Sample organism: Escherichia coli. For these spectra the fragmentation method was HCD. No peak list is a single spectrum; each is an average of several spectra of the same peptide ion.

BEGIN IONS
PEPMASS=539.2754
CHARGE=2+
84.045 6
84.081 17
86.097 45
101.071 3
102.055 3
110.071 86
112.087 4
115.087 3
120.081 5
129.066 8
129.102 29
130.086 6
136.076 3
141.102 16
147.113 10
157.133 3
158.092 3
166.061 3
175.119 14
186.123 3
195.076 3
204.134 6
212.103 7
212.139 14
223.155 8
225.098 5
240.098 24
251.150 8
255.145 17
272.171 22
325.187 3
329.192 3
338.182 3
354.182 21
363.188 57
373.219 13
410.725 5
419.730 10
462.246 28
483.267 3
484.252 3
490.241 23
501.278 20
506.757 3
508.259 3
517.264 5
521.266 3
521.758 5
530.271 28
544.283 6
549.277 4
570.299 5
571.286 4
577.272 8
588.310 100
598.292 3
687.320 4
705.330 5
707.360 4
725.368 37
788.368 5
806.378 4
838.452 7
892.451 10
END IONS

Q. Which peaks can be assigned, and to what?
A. 84.045: a1+ | 86.097: immonium L/I | 101.071: immonium Q | 110.071: immonium H | 112.087: immonium R-NH3 | 158.092: y1-NH3+ | 175.119: y1+ | 212.103: a2+ | 223.155: internal LH-CO | 225.098: internal HS | 240.098: b2+ | 251.150: internal LH | 255.145: y2-NH3+ | 272.171: y2+ | 325.187: a3+ | 338.182: internal LHS | 354.182: y6-H2O++ | 363.188: y6++ | 373.219: y3+ | 410.725: y7-H2O++ | 419.730: y7++ | 462.246: a4+ | 483.267: y4-H2O+ | 484.252: y4-NH3+ | 490.241: b4+ | 501.278: y4+ | 530.271: p-H2O++ | 549.277: a5+ | 570.299: y5-H2O+ | 571.286: y5-NH3+ | 577.272: b5+ | 588.310: y5+ | 687.320: b6-H2O+ | 705.330: b6+ | 707.360: y6-H2O+ | 725.368: y6+ | 788.368: b7-H2O+ | 806.378: b7+ | 838.452: y7+

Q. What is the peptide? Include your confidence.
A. Q[Gln->pyro-Glu]QLHSQTPR
Confidence in the match: 0.99